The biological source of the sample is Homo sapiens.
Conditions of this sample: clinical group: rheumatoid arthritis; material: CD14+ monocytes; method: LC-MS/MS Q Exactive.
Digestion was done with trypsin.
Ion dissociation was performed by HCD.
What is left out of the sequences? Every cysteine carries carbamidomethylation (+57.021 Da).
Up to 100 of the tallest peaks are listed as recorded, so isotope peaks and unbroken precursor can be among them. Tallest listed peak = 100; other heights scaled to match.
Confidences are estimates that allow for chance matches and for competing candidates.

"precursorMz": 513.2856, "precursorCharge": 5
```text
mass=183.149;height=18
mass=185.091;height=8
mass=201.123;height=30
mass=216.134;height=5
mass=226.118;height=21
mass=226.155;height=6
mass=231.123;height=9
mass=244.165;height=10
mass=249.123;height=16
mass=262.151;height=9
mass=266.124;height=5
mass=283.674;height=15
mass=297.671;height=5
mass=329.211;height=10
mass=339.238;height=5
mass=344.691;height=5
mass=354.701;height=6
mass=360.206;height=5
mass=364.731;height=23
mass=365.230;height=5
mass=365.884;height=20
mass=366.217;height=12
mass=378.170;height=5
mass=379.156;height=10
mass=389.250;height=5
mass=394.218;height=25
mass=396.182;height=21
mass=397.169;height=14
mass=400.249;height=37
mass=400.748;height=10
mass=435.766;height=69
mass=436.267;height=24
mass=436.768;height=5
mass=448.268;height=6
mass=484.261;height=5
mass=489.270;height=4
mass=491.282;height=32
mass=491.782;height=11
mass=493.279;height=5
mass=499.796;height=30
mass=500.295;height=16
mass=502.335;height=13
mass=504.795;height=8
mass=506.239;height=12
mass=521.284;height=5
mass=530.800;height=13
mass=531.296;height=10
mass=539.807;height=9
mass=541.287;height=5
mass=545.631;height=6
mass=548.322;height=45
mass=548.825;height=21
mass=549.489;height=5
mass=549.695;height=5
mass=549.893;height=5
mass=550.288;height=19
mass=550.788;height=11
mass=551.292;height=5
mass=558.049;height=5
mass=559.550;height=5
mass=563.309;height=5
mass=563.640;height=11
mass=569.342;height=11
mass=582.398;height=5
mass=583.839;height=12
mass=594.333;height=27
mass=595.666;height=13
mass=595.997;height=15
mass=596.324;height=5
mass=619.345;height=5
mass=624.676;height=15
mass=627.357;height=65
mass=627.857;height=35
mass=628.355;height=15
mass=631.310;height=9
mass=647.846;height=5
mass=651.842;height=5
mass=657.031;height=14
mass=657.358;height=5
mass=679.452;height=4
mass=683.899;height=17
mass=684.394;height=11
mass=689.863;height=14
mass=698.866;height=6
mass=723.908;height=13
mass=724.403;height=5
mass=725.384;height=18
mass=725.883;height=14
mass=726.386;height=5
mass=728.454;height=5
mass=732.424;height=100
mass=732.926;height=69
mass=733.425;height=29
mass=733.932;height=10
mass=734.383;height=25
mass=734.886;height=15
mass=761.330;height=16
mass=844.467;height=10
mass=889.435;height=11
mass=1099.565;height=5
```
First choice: TVKHGAPSPSHPISAPQAAAAAALRR
Probability: 99%
Modifications: none
Chemical formula: C111H184N38O32
Theoretical neutral mass: 2561.3939 Da
Precursor mass error: -0.9 ppm
Explained intensity: 77%
Backbone bonds with an ion: 16 of 25
Protein's organism: Homo sapiens
Measured neutral mass: 2561.392 Da
Explained peaks: internal-PS (185.09), b2 (201.12), internal-PQ (226.12), b5 2+ (262.15), internal-HGA (266.12), b6 2+ (297.67), y6 2+ (329.21), y7 2+ (364.73), internal-VKH (365.23), y11 3+ (365.88), y11 3+ iso1 (366.22), internal-KHGA (394.22), y8 2+ (400.25), y8 2+ iso1 (400.75), y9 2+ (435.77), y9 2+ iso1 (436.27), y9 2+ iso2 (436.77), b4-H2O (448.27), y10-NH3 2+ (491.28), y10-NH3 2+ iso1 (491.78), y10 2+ (499.80), y10 2+ iso1 (500.30), internal-PSPSH (506.24), y11-NH3 2+ (539.81), b11-H2O 2+ (541.29), y11 2+ (548.32), y11 2+ iso1 (548.83), b11 2+ (550.29), b11 2+ iso1 (550.79), b11 2+ iso2 (551.29), y17 3+ (563.31), y12 2+ (583.84), b6 (594.33), y18 3+ (595.67), y18 3+ iso1 (596.00), y19 3+ (624.68), y13 2+ (627.36), y13 2+ iso1 (627.86), y13 2+ iso2 (628.36), y20 3+ (657.03), y14 2+ (683.90), y14 2+ iso1 (684.39), b14-H2O 2+ (689.86), b14 2+ (698.87), y15-NH3 2+ (723.91), y15-NH3 2+ iso1 (724.40), b15-H2O 2+ (725.38), b15-H2O 2+ iso1 (725.88), b15-H2O 2+ iso2 (726.39), y7 (728.45), y15 2+ (732.42), y15 2+ iso1 (732.93), y15 2+ iso2 (733.43), y15 2+ iso3 (733.93), b15 2+ (734.38), b15 2+ iso1 (734.89), y17 2+ (844.47), b11 (1099.57)